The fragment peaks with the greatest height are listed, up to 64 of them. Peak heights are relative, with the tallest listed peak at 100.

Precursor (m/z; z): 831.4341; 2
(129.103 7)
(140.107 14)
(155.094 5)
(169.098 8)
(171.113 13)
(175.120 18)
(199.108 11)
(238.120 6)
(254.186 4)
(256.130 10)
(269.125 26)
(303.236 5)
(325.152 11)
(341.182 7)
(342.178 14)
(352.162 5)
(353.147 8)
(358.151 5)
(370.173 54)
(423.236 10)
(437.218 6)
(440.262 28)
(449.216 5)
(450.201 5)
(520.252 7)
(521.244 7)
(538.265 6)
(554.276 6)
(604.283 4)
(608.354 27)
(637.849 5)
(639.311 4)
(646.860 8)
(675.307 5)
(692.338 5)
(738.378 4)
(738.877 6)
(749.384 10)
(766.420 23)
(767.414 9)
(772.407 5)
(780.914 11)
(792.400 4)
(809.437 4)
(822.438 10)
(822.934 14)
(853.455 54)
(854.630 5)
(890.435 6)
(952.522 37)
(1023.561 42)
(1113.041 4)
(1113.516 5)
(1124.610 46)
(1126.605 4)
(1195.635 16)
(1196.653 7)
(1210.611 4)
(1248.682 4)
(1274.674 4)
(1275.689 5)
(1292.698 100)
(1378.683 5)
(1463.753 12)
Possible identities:
1) TPGNPATAVSGTPAPPAR (99%)
Modified residues: none | Elemental formula: C71H116N22O24 | Mass error: +0.2 ppm | Intensity explained: 80% | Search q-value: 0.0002 | Organism: Homo sapiens | Measured neutral mass: 1660.854 Da | Order not fixed by the main ion series: G11-T12, P13-A14, P15-A17
Fragment ions:
1292.698 → y14
853.455 → y9
370.173 → b4
1124.610 → y12
1023.561 → y11
952.522 → y10
440.262 → y4
608.354 → y6
269.125 → int PGN
766.420 → y8
175.120 → y1
1195.635 → y13
822.934 → prec-H2O 2+ isotope
342.178 → a4
171.113 → a2
1463.753 → y16
780.914 → y17 2+
199.108 → b2
423.236 → y4-NH3
256.130 → b3
822.438 → prec-H2O 2+
353.147 → b4-NH3
169.098 → int PA
646.860 → y14 2+
520.252 → b6-H2O
341.182 → int PATA
238.120 → b3-H2O
538.265 → b6
437.218 → int PGNPA
692.338 → b8-H2O
449.216 → b5-H2O
450.201 → b5-NH3
352.162 → b4-H2O
637.849 → y14-H2O 2+
639.311 → b7

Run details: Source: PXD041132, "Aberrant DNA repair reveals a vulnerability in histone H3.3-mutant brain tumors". The sample was prepared from Homo sapiens. Conditions of this sample: strain: U2OS; material: cells (histone gel bands from total extract). Digest: trypsin. Acquired on Q Exactive HF with HCD.